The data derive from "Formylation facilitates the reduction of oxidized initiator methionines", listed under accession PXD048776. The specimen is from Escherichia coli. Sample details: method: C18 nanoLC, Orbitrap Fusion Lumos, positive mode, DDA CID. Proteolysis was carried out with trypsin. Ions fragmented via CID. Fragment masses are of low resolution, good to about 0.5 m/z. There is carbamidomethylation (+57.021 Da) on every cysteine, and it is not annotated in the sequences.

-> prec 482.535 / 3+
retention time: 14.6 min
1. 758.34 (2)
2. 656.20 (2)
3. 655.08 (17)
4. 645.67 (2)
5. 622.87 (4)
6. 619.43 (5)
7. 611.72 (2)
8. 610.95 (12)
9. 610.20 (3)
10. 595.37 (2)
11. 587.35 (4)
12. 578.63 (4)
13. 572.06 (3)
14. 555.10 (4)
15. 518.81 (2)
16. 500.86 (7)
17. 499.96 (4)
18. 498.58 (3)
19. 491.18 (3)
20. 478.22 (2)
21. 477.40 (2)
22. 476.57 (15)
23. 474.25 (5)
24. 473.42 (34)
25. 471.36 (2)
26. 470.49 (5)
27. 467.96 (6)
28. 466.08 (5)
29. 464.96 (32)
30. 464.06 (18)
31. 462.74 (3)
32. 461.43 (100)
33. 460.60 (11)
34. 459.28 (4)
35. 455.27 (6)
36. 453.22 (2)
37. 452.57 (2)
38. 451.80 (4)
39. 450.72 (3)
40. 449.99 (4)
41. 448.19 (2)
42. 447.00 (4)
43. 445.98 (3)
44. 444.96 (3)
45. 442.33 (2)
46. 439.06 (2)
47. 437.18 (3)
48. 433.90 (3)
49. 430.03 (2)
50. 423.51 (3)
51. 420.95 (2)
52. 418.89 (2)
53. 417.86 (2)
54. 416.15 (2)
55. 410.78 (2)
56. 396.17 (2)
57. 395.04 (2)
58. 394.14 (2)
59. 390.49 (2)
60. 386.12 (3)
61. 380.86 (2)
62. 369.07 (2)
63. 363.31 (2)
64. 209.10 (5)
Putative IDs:
#1 HAQEEM[+31.9898]THM[+15.9949]QR, 0.90
Backbone bonds with an ion: 4 of 10 | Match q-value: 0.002 | From protein: Bacterial non-heme ferritin (ftnA, P0A9A0) | Species: Escherichia coli | Measured neutral mass: 1444.583 Da | Order taken from the database: Q3-M6, H8-R11
Assigned peaks: y4 = 587.35, y10++ = 655.08, b2 = 209.10, b6 = 758.34, p-H2O+++ = 476.57